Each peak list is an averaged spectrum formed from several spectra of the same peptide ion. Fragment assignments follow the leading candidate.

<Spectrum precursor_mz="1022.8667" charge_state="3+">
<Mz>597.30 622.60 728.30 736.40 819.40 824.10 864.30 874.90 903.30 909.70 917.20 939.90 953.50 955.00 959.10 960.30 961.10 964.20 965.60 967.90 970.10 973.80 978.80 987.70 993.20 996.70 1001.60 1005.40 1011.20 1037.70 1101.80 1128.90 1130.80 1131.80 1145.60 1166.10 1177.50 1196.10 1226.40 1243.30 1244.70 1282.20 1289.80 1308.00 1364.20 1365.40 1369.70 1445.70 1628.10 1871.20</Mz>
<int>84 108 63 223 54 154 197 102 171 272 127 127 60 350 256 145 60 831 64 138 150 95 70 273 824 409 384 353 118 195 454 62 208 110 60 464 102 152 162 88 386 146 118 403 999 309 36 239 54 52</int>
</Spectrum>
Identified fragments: 1364.20 [b_24(2+)], 964.20 [b_25(3+)], 993.20 [y_8 or b_26(3+)], 1166.10 [b_21(2+)], 1101.80 [b_20(2+)], 1308.00 [b_23(2+)], 1244.70 [b_11], 1445.70 [b_25(2+)], 736.40 [y_6], 864.30 [y_7], 1037.70 [b_19(2+)], 622.60 [b_11(2+)], 1177.50 [y_21-H2O(2+)], 1243.30 [y_22(2+)], 978.80 [b_18-H2O(2+)], 1145.60 [b_10], 1628.10 [b_15]
Ranking:
* ELLEPLALHEVPSQASM(+15.99)LVEKPWLYSA (prob. 90%)
Formula: C141H220N32O42S | Calculated monoisotopic mass: 3065.5784 Da | Organism: Schizosaccharomyces pombe

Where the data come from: Species: Schizosaccharomyces pombe. These are CID spectra. MS2 resolution: low (0.5 m/z tolerance).